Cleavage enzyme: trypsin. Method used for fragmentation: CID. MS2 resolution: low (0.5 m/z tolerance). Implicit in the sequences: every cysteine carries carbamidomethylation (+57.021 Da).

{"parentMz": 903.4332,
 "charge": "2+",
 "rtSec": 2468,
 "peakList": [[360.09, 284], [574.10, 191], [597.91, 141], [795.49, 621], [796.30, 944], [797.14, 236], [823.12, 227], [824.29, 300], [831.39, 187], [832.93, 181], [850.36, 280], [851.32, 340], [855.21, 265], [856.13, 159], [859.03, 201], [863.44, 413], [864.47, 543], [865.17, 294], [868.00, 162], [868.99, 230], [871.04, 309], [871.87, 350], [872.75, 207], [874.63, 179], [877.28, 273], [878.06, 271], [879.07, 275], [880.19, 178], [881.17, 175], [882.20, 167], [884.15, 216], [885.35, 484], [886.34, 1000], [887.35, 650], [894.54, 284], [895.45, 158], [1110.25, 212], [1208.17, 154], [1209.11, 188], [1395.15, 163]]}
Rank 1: SGAPVWNNTSAM[Oxidation]TIGQR
Probability: 40%
Alternative assignments: other (confidence 60%)
Precursor neutral mass: 1804.852 Da
Interpreted peaks: 360.09 = y3, 574.10 = y5, 796.30 = y14++, 831.39 = y15++, 894.54 = precursor-H2O++